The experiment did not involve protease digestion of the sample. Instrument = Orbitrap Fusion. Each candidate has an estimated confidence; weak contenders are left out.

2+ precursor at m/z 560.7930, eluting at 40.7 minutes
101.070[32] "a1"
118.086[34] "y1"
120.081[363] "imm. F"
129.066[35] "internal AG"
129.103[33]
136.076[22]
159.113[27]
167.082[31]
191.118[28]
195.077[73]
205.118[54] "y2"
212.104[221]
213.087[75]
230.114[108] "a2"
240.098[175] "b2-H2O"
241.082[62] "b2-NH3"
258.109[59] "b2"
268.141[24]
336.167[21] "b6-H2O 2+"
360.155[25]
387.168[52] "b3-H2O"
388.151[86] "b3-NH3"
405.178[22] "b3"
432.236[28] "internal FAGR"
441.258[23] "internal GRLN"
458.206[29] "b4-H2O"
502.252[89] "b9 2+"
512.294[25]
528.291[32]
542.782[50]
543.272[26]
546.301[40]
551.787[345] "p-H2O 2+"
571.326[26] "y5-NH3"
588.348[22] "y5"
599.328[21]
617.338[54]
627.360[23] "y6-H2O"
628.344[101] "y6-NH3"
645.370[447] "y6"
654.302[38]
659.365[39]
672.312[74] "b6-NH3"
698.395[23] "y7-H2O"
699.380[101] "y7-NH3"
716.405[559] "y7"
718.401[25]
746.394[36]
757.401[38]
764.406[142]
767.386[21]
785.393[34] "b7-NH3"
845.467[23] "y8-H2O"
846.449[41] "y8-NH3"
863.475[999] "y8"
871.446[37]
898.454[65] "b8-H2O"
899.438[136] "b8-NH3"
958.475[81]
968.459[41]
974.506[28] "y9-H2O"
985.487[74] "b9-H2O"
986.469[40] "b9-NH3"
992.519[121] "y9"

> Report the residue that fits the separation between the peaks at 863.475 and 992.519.
The gap comes to 129.044. The residue that fits is glutamate (E), residue mass 129.043.

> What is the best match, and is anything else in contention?
QEFAGRLNSV
Certainty: confident

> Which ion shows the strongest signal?
You are looking at y8 at m/z 863.475, which corresponds to the last 8 residues (FAGRLNSV), charge 1+.